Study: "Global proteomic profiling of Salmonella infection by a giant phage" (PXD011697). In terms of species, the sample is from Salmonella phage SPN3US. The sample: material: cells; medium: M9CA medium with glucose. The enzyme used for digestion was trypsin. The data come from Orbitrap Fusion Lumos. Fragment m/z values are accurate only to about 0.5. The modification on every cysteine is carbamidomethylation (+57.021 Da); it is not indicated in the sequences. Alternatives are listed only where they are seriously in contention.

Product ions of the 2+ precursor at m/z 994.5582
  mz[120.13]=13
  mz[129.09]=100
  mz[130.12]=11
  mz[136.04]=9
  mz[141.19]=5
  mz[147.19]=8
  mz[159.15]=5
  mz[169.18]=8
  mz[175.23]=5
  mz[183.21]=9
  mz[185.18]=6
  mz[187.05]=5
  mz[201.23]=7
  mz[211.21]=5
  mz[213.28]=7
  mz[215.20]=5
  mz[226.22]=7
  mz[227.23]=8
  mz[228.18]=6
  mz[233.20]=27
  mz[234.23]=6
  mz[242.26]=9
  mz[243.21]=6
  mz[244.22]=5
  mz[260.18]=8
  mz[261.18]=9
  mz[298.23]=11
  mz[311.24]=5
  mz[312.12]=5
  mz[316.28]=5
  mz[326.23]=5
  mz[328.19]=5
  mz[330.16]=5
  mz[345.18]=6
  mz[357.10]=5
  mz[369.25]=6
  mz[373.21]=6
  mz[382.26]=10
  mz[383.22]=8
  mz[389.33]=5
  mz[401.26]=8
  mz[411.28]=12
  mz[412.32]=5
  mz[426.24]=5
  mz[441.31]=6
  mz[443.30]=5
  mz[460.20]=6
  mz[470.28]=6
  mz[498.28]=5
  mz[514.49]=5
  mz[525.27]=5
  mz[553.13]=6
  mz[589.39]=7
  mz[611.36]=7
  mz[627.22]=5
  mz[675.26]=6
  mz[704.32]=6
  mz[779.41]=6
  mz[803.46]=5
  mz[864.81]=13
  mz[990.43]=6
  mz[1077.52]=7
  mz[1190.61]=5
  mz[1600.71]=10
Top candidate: FIKPAELLSWVDETVLK, probability 99%
Modified residues: none; Precursor mass error: -0.6 ppm; Observed mass: 1987.102 Da; Order not fixed by the main ion series: F1-I2, P4-W10, T14-V15
Assignments: 129.09: y1-18; 147.19: y1; 159.15: imm(W); 233.20: a2; 242.26: y2-18; 260.18: y2; 261.18: b2; 389.33: b3; 443.30: y4-17; 460.20: y4; 589.39: y5; 704.32: y6; 803.46: y7; 864.81: y15^2 or b15^2